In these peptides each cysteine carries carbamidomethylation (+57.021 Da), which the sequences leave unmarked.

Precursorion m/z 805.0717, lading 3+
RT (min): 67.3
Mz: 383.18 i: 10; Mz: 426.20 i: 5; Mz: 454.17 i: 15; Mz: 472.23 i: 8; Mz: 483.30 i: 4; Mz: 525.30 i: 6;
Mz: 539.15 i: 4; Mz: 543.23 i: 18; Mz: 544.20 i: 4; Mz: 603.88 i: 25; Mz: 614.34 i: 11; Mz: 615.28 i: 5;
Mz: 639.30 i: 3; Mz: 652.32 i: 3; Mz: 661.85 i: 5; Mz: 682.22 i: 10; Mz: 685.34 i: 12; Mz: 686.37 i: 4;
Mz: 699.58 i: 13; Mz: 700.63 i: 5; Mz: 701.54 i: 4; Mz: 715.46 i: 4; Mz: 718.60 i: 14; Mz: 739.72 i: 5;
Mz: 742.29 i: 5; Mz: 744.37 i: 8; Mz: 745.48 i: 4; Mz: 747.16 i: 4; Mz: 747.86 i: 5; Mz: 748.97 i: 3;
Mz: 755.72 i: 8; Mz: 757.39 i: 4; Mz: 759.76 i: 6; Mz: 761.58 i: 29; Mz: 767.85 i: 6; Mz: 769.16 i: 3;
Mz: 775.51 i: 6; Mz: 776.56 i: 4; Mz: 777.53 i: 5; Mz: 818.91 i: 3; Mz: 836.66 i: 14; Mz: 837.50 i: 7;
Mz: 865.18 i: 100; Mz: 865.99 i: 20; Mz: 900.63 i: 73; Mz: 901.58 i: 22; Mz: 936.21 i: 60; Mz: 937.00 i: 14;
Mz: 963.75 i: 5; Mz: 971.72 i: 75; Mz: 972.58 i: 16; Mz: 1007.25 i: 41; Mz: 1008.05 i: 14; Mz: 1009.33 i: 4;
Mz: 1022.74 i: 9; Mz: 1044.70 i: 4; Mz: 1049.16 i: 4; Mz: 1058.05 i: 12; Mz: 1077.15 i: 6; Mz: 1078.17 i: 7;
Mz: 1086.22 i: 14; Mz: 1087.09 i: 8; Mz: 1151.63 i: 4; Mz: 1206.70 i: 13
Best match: (ac)-AEGTAAAAGALSELFIDEDKVHR
How sure: 90%
Other possibilities: none close
Mods: acetylation on the N-terminus | Calculated mass: 2412.1921 Da | Precursor error: +0.5 ppm | Intensity explained: 57% | Backbone bonds with an ion: 8 of 22 | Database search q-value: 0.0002 | Neutral mass: 2412.193 Da
Peak labels: 383.18 b(4)-H2O, 454.17 b(5)-H2O, 472.23 b(5), 525.30 b(6)-H2O, 543.23 b(6), 544.20 b(6) isotope, 614.34 b(7), 615.28 b(7) isotope, 685.34 b(8), 686.37 b(8) isotope, 742.29 b(9), 744.37 y(12)^2+, 836.66 y(14)^2+, 865.18 y(15)^2+, 900.63 y(16)^2+, 936.21 y(17)^2+, 971.72 y(18)^2+, 1007.25 y(19)^2+, 1086.22 y(21)^2+

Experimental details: Taxonomy: Trypanosoma cruzi Dm28c. Sample conditions: strain: Dm28c; genotype: wild type. The peptides result from digestion with trypsin. Spectra were acquired on LTQ Orbitrap XL ETD. MS2 resolution: low (0.5 m/z tolerance).